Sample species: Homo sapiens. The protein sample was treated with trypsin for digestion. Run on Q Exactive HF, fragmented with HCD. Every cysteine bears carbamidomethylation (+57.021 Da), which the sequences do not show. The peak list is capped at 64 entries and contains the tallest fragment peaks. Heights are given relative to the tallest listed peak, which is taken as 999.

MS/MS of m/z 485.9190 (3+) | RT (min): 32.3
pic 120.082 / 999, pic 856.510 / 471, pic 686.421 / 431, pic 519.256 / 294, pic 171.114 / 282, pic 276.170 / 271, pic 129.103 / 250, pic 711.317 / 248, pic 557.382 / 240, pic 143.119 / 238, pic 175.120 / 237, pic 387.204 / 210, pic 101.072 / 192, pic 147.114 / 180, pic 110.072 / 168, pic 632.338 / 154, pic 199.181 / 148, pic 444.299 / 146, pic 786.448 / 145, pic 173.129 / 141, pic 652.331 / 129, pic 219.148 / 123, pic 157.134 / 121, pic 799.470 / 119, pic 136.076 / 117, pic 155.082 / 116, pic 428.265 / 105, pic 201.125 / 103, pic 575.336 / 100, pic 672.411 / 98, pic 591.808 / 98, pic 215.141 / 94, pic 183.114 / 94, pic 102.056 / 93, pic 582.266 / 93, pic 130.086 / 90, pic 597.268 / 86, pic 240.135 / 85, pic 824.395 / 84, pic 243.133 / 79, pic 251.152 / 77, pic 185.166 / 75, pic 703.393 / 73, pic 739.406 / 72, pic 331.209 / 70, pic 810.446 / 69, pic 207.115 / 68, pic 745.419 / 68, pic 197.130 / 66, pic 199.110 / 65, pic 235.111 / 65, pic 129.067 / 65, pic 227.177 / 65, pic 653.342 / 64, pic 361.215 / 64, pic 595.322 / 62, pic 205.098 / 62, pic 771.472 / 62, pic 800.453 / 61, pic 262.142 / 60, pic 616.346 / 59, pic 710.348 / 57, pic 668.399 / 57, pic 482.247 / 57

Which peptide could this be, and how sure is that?
- HLEMAEILGADTR (confidence 0.99)

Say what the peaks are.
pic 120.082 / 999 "n/a", pic 856.510 / 471 "n/a", pic 686.421 / 431 "n/a", pic 519.256 / 294 "y5+", pic 171.114 / 282 "n/a", pic 276.170 / 271 "y2+", pic 129.103 / 250 "n/a", pic 711.317 / 248 "b6+", pic 557.382 / 240 "n/a", pic 143.119 / 238 "n/a", pic 175.120 / 237 "y1+", pic 387.204 / 210 "n/a", pic 101.072 / 192 "n/a", pic 147.114 / 180 "n/a", pic 110.072 / 168 "imm H", pic 632.338 / 154 "y6+", pic 199.181 / 148 "n/a", pic 444.299 / 146 "n/a", pic 786.448 / 145 "n/a", pic 173.129 / 141 "n/a", pic 652.331 / 129 "n/a", pic 219.148 / 123 "n/a", pic 157.134 / 121 "n/a", pic 799.470 / 119 "n/a", pic 136.076 / 117 "n/a", pic 155.082 / 116 "n/a", pic 428.265 / 105 "n/a", pic 201.125 / 103 "n/a", pic 575.336 / 100 "n/a", pic 672.411 / 98 "n/a", pic 591.808 / 98 "n/a", pic 215.141 / 94 "n/a", pic 183.114 / 94 "n/a", pic 102.056 / 93 "imm E", pic 582.266 / 93 "b5+", pic 130.086 / 90 "n/a", pic 597.268 / 86 "n/a", pic 240.135 / 85 "n/a", pic 824.395 / 84 "b7+", pic 243.133 / 79 "n/a", pic 251.152 / 77 "b2+", pic 185.166 / 75 "n/a", pic 703.393 / 73 "n/a", pic 739.406 / 72 "n/a", pic 331.209 / 70 "n/a", pic 810.446 / 69 "n/a", pic 207.115 / 68 "n/a", pic 745.419 / 68 "y7+", pic 197.130 / 66 "n/a", pic 199.110 / 65 "n/a", pic 235.111 / 65 "n/a", pic 129.067 / 65 "n/a", pic 227.177 / 65 "n/a", pic 653.342 / 64 "n/a", pic 361.215 / 64 "n/a", pic 595.322 / 62 "n/a", pic 205.098 / 62 "n/a", pic 771.472 / 62 "n/a", pic 800.453 / 61 "n/a", pic 262.142 / 60 "n/a", pic 616.346 / 59 "n/a", pic 710.348 / 57 "n/a", pic 668.399 / 57 "n/a", pic 482.247 / 57 "n/a"

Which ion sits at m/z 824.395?
m/z 824.395 is due to b7+, that is, the first 7 residues (HLEMAEI), charge 1+.

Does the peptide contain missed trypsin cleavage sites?
No missed cleavages.